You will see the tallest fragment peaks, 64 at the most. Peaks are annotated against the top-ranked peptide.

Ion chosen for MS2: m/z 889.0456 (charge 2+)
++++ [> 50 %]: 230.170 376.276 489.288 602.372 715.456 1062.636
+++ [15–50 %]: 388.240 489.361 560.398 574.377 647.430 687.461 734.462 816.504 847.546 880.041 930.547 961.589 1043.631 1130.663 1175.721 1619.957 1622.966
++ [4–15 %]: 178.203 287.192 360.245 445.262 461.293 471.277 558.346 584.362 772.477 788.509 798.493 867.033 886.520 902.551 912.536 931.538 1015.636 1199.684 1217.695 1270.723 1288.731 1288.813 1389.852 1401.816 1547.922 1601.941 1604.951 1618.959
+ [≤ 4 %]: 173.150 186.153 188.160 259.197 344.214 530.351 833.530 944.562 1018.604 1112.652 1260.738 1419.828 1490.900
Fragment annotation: y1 +K[+229.1629] (376.276); y2 +L (489.361); y3 +A (560.398); y4 +S (647.430); y5 +S (734.462); y6 +L (847.546); y7 +N (961.589); y8 +T (1062.636); y9 +I (1175.721); y10 +L (1288.813); y11 +T (1389.852); y12 +T (1490.900); b1 +[+229.1629]-G (287.192); b2 +T (388.240); b3 +T (489.288); b4 +L (602.372); b5 +I (715.456); b6 +T (816.504); b7 +N (930.547); b8 +L (1043.631); b9 +S (1130.663); b10 +S (1217.695); b11 +A (1288.731); b12 +L (1401.816); y7-NH3 (944.562); b3-H2O (471.277); b4-H2O (584.362); b6-H2O (798.493); b7-H2O (912.536); b9-H2O (1112.652); b10-H2O (1199.684); b11-H2O (1270.723); a1 (259.197); a2 (360.245); a3 (461.293); a4 (574.377); a5 (687.461); a6 (788.509); a7 (902.551); a8 (1015.636); a11 (1260.738); precursor-H2O 2+ (880.041); cleaved tag (230.170)
Top candidate: [+229.1629]-GTTLITNLSSALK[+229.1629]
Confidence: 99%
Mods: a TMT 6/10/11-plex tag on the N-terminus and a TMT 6/10/11-plex tag on K13 | Chemical formula: C73[13C]8H143N17[15N]2O24 | Theoretical neutral mass: 1776.0762 Da | Error: +0.2 ppm | Intensity explained: 86% | Bond coverage: 12 of 12 | Protein: Cytochrome P450 (Cyp2d22, Q9JKY7) | Protein positions: 395-407 | Observed mass: 1776.077 Da

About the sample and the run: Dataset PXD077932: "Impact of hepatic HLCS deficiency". The sample was taken from Mus musculus. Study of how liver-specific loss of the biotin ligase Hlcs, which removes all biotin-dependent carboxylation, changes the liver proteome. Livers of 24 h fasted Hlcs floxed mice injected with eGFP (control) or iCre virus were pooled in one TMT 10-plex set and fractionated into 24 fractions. Sample conditions: run type: fraction series; material: liver; genotype: Hlcs floxed; time: 24 h fasted; tmt mix: eGFP-injected control and iCre-injected Hlcs liver knockout; fraction: 12. The digest was prepared with trypsin. MS2 spectra: HCD, acquired on Orbitrap Fusion Lumos.